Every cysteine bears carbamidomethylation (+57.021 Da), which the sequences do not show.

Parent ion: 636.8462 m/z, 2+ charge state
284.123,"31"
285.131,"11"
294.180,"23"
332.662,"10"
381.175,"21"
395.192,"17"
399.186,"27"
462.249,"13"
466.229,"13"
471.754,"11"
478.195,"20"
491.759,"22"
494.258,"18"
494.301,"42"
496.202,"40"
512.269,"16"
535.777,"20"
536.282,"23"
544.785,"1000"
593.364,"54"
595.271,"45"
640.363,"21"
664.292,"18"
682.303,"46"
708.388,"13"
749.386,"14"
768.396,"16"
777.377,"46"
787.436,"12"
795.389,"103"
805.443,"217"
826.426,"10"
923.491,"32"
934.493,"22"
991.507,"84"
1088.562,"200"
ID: AIPGEPDVSLKF
Probability correct: 99%
Formula: C59H93N13O18
Theoretical neutral mass: 1271.6762 Da
Error: +1.3 ppm
Share of listed intensity explained: 82%
Backbone bonds with an ion: 8 of 11
Protein: Uncharacterized protein (DAPK24_056170, A0AAV5RC26)
Cleavage: one end was not made by the enzyme
Marked peaks: 294.180 -> y2 | 494.301 -> y4 | 593.364 -> y5 | 708.388 -> y6 | 805.443 -> y7 | 934.493 -> y8 | 991.507 -> y9 | 1088.562 -> y10 | 544.785 -> y10^2 | 787.436 -> y7-H2O | 535.777 -> y10-H2O^2 | 284.123 -> int(PGE) | 381.175 -> int(PGEP) | 399.186 -> int(PDVS) | 496.202 -> int(PGEPD) | 512.269 -> int(PDVSL) | 595.271 -> int(PGEPDV) | 640.363 -> int(PDVSLK) | 536.282 -> y10-H2O^2 M+1

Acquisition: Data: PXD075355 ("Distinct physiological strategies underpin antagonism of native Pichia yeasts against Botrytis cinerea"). Species in the dataset: Pichia kudriavzevii and Pichia kluyveri. Digest: trypsin. Acquired on timsTOF Pro.